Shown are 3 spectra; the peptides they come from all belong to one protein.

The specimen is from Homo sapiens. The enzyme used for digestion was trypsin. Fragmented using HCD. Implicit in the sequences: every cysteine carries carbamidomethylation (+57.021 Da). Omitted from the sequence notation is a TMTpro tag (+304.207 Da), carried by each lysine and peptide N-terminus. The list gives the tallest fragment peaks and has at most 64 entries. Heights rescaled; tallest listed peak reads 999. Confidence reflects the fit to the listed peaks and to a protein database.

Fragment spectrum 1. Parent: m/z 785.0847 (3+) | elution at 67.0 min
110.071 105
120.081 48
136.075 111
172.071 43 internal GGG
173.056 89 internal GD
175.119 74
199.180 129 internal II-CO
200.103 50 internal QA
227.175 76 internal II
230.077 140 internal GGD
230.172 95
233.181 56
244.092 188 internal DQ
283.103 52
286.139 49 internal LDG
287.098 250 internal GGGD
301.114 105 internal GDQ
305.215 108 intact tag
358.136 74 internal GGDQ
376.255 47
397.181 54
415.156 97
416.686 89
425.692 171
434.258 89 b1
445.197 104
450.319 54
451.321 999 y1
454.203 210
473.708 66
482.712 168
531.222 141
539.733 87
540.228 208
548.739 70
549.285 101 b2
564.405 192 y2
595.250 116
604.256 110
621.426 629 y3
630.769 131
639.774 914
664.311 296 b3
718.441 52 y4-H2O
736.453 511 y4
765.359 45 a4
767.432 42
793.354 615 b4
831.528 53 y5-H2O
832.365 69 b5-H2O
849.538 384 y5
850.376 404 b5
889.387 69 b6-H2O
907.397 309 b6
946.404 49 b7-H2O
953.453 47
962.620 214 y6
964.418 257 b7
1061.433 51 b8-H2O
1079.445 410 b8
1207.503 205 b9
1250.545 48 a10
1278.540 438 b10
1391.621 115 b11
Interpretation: EDDEGGGDQAIILDGIK [99%]

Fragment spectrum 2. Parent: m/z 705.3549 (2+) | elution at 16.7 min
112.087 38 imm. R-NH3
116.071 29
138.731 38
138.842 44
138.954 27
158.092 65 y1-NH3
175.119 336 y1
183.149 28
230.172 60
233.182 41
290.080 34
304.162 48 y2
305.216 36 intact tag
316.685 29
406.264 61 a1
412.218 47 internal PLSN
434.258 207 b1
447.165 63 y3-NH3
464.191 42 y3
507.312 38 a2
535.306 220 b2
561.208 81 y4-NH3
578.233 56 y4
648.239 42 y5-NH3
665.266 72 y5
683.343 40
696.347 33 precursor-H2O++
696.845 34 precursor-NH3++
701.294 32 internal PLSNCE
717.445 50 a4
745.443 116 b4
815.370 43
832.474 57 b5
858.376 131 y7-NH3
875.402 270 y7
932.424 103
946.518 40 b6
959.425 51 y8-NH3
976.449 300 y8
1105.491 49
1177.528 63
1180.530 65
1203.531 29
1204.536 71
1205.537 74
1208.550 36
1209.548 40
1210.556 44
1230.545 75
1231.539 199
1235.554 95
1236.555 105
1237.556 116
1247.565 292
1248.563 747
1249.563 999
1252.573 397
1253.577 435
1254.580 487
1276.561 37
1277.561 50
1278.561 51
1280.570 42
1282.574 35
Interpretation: ETPLSNCER [99%]

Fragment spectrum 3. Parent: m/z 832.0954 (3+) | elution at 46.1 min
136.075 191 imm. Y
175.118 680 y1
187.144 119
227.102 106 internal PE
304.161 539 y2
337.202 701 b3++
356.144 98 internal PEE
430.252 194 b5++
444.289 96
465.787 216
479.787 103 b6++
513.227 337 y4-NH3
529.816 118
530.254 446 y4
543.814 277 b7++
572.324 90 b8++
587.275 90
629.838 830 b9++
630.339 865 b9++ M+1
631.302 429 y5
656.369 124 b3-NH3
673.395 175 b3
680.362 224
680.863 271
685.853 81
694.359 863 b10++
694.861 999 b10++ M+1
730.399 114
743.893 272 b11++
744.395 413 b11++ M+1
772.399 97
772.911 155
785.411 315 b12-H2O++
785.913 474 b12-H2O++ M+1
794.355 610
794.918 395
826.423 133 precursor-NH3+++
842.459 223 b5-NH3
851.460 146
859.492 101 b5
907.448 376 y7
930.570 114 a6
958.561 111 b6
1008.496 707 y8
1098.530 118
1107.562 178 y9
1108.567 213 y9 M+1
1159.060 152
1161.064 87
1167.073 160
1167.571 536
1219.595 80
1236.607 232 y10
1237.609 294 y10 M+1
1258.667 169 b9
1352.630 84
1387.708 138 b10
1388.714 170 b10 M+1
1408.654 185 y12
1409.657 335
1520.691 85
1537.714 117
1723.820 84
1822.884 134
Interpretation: RPDVSVQGDEVTLYTPEER [99%]

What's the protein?
Exosome complex component RRP45 (EXOSC9, Q06265).

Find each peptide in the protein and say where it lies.
ETPLSNCER (3-11), RPDVSVQGDEVTLYTPEER (162-180), EDDEGGGDQAIILDGIK (356-372).

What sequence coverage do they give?
10% of the sequence (45 out of 439 residues).